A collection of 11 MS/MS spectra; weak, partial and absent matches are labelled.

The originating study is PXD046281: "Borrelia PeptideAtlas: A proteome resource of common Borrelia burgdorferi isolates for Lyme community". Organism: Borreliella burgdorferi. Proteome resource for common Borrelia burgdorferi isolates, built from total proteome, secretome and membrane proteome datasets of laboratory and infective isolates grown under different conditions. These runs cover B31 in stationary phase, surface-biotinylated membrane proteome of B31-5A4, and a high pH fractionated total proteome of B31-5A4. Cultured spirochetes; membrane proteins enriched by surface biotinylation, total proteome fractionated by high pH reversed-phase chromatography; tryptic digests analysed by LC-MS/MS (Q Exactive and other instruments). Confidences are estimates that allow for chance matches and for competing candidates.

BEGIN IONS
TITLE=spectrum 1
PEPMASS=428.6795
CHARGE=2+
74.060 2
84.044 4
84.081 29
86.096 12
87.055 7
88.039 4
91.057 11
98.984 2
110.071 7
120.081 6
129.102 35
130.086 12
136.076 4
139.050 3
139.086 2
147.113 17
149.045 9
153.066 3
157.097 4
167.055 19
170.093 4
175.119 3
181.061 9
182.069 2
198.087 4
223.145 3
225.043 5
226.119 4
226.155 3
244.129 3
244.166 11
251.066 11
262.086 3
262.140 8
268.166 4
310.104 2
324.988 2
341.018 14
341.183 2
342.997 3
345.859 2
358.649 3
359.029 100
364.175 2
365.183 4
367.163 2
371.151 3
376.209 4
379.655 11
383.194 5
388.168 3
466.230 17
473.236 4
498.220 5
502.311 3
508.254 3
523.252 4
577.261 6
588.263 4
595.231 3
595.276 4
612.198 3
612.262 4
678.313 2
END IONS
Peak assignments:
y1	147.113
y2	262.140
y4	466.230
y5	595.276
b2	262.086
y1-18	129.102
y1-17	130.086
y2-18	244.129
y5-18	577.261
y6-64	678.313
b2-64	198.087
a1	87.055
imm(E-18)	84.044
imm(K-17)	84.081
imm(D)	88.039
imm(F)	120.081
Assignment: NM[Oxidation]EGFDK [secure]

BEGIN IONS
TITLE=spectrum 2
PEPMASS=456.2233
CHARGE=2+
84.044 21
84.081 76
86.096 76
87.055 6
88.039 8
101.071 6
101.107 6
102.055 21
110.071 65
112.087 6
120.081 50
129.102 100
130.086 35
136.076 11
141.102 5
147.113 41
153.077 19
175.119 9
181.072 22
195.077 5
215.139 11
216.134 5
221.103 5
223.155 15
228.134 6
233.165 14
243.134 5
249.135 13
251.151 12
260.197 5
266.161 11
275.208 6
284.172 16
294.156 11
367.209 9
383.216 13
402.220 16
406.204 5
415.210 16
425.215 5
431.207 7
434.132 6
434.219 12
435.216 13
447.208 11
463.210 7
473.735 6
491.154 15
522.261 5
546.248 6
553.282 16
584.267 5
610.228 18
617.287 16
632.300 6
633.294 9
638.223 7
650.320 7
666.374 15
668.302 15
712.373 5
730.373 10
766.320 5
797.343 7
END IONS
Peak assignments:
y1	147.113
y3	425.215
y4	553.282
y5	668.302
y6	797.343
b2	243.134
b5	633.294
y1-18	129.102
y1-17	130.086
a2	215.139
p-17^2	447.208
imm(E-18)	84.044
imm(K-17)	84.081
imm(L/I)	86.096
imm(Q)	101.071
imm(K)	101.107
imm(E)	102.055
imm(F)	120.081
Assignment: IEN[Deamidated]QFMK isolated at M+1 [secure]

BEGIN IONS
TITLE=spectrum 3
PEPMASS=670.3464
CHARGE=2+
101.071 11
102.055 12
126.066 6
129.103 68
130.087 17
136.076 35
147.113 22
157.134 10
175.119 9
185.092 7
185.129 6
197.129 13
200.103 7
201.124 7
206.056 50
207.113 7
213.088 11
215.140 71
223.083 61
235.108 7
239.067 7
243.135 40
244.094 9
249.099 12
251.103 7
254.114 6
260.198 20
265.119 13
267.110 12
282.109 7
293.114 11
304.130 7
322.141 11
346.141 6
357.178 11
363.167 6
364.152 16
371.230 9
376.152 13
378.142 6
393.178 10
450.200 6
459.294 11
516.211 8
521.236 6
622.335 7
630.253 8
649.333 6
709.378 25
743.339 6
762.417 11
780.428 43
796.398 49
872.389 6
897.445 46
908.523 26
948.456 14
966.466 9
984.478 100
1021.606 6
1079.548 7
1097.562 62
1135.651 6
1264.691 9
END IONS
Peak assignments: no ion series assigned
Assignment: no confident match

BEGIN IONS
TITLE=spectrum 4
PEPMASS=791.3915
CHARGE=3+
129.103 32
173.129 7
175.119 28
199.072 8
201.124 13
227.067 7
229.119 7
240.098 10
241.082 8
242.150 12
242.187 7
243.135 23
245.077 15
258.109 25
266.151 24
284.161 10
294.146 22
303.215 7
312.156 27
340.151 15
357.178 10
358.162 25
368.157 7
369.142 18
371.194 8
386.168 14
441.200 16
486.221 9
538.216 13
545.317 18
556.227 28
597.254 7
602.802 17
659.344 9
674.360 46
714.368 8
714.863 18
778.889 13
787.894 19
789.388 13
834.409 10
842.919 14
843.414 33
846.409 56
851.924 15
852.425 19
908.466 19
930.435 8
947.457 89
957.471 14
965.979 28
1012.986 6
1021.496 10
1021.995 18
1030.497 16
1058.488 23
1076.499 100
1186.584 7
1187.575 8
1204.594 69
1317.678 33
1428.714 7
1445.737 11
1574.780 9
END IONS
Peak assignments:
y1	175.119
y2	303.215
y4	545.317
y5	674.360
y6	789.388
y7	846.409
y8	947.457
y9	1076.499
y10	1204.594
y10^2	602.802
y11	1317.678
y11^2	659.344
y12	1445.737
y13	1574.780
y13^2	787.894
y14^2	851.924
y15^2	908.466
y16^2	965.979
y17^2	1030.497
b2	199.072
b3	312.156
b4	441.200
b5	556.227
y8-17	930.435
y9-18	1058.488
y10-18	1186.584
y10-17	1187.575
y12-17	1428.714
y12-18^2	714.368
y12-17^2	714.863
y13-18^2	778.889
y14-18^2	842.919
y14-17^2	843.414
y16-17^2	957.471
y17-18^2	1021.496
y17-17^2	1021.995
b3-18	294.146
b5-18	538.216
a3	284.161
internal SL-28	173.129
internal SL	201.124
internal ED-18	227.067
internal DL	229.119
internal QE-18	240.098
internal LQ	242.150
internal LK	242.187
internal LE	243.135
internal ED	245.077
internal QE	258.109
internal LED-18	340.151
internal DLQ	357.178
internal LED	358.162
internal QEQ-18	368.157
internal LQE	371.194
internal QEQ	386.168
internal EDLQ	486.221
y14^2 isotope	852.425
Assignment: [Glu->pyro-Glu]-ESLEDLQEQLKETGDENQKR isolated at M+1 [probable]

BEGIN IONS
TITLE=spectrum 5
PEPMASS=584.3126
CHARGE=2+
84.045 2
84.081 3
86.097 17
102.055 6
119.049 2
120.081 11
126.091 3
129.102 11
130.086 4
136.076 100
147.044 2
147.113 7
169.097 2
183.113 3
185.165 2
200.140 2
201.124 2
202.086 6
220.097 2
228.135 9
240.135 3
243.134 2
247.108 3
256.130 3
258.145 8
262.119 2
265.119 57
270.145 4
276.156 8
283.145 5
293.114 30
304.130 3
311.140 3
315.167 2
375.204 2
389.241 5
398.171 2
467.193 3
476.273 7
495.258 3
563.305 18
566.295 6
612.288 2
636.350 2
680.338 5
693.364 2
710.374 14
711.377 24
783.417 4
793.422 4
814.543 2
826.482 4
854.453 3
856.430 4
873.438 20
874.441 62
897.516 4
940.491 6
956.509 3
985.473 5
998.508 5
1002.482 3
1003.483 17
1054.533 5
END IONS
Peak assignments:
y1	147.113
y6	793.422
y7	940.491
b2	228.135
b3	375.204
b7	874.441
y1-18	129.102
y1-17	130.086
b7-18	856.430
a2	200.140
imm(K-17)	84.081
imm(L/I)	86.097
imm(F)	120.081
Assignment: NLFN[Deamidated]LRDFK [probable]

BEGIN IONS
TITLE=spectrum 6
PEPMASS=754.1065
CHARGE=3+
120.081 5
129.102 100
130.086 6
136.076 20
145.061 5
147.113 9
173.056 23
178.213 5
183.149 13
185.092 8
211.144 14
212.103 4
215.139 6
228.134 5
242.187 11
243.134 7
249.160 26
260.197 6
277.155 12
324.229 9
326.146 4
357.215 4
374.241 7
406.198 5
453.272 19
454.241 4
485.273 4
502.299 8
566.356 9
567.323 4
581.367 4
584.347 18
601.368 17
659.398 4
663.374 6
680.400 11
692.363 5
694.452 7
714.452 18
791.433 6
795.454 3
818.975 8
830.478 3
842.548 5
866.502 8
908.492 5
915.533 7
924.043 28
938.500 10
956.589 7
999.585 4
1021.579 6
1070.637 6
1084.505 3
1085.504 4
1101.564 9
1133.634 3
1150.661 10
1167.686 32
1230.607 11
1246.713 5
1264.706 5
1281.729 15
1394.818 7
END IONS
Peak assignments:
y1	147.113
y2	260.197
y3	374.241
y4	502.299
y5	601.368
y6	714.452
y7	842.548
y8	956.589
y9	1070.637
y10	1167.686
y10^2	584.347
y11	1281.729
y12	1394.818
y14^2	818.975
y16^2	924.043
y1-18	129.102
y1-17	130.086
y2-18	242.187
y3-17	357.215
y4-17	485.273
y10-17	1150.661
y11-17	1264.706
y16-17^2	915.533
internal PIL	324.229
internal NPN	326.146
internal PILE	453.272
internal PNNK	454.241
internal PILEL	566.356
internal PNNKI	567.323
internal PILELN	680.400
Assignment: [Acetyl]-EIKPILELNPNNKIVQNLK isolated at M+1 [secure]

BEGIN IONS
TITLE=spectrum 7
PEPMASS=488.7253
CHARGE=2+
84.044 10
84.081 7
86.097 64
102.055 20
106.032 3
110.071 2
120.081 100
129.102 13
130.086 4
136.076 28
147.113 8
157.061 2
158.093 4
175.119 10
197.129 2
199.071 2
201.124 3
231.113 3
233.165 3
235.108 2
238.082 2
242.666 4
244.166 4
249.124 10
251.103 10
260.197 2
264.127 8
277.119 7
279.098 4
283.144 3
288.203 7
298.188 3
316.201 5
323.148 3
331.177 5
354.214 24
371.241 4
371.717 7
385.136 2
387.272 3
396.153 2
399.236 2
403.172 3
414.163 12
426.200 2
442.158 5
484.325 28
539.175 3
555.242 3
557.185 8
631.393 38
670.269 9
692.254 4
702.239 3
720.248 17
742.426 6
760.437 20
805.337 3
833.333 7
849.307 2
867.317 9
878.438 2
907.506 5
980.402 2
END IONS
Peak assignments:
y1	175.119
b2	279.098
b3	442.158
b4	557.185
b5	670.269
y1-17	158.093
y3-18	399.236
b4-18	539.175
a2	251.103
a3	414.163
internal YYN[Deamidated]I	555.242
imm(E-18)	84.044
imm(L/I)	86.097
imm(E)	102.055
imm(Y)	136.076
Assignment: N[Deamidated]YYN[Deamidated]IER isolated at M+3 [probable]

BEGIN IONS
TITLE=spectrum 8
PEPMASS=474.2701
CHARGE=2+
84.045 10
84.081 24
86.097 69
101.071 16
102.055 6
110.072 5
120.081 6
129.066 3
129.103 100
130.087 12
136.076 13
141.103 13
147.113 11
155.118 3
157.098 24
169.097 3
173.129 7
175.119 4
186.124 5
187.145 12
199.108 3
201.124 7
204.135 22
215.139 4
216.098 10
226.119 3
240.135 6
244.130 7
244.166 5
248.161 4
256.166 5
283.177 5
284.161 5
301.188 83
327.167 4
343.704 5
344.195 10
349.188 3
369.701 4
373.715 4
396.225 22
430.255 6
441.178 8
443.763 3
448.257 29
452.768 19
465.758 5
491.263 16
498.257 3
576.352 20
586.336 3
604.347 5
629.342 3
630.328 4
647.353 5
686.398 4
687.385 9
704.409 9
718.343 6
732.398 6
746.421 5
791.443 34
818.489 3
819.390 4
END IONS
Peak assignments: no ion series assigned
Assignment: unidentified

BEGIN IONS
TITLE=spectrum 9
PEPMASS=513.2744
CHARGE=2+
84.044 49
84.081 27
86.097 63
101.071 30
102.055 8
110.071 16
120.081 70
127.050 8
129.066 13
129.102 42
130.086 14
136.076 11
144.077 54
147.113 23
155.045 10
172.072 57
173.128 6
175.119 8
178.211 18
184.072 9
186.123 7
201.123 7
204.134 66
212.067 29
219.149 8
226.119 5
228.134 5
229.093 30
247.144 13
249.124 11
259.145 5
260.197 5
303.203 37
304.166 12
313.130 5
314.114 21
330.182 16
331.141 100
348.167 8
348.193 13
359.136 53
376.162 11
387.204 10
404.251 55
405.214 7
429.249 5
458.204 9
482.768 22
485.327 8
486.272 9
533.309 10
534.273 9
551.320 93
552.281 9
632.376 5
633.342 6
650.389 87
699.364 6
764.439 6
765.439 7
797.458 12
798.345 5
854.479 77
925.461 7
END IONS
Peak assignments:
y1	147.113
y2	204.134
y3	303.203
y4	404.251
y5	551.320
y6	650.389
y7	797.458
y8	854.479
y1-18	129.102
y1-17	130.086
y2-18	186.123
y5-18	533.309
y6-18	632.376
internal TV-28	173.128
internal TV	201.123
internal FV-28	219.149
internal FV	247.144
internal FT	249.124
internal GFV	304.166
internal VFT-18	330.182
internal VFT	348.193
internal FTVG	405.214
imm(K-17)	84.081
imm(F)	120.081
Assignment: [Acetyl]-Q[Deamidated]GFVFTVGK [uncertain]; else [Acetyl]-QGFVFTVGK isolated at M+1 [uncertain]

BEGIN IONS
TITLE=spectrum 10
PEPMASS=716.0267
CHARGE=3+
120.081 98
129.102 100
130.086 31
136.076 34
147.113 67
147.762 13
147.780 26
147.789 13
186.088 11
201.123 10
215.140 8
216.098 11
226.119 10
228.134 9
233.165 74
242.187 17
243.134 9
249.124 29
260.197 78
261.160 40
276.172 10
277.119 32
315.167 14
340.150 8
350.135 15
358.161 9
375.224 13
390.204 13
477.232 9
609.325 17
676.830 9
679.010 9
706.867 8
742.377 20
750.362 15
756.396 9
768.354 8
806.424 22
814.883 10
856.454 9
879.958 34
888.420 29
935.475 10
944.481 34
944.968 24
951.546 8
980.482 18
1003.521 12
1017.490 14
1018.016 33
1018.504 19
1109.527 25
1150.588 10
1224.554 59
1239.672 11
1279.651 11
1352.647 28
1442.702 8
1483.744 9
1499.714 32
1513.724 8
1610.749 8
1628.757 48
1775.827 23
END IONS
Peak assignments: no ion series assigned
Assignment: unknown

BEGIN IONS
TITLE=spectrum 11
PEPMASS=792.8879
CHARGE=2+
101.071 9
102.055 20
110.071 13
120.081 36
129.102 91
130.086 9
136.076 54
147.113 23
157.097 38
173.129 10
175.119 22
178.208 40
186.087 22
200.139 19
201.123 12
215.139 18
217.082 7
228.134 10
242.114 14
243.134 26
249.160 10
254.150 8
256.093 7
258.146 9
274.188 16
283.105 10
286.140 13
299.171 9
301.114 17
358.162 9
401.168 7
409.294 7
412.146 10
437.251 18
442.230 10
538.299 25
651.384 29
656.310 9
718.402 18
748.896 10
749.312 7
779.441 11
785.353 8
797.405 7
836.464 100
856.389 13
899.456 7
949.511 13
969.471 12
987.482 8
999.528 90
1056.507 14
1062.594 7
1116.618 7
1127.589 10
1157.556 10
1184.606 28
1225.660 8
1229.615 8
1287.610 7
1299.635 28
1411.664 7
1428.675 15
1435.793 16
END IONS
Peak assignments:
y1	175.119
y2	274.188
y3	437.251
y4	538.299
y5	651.384
y6	779.441
y7	836.464
y8	999.528
y9	1127.589
y10	1184.606
y11	1299.635
y12	1428.675
internal GQL	299.171
internal DGQ	301.114
imm(Q)	101.071
imm(E)	102.055
imm(Y)	136.076
Assignment: [Acetyl]-LEDGQYGQLTYVR isolated at M+1 [secure]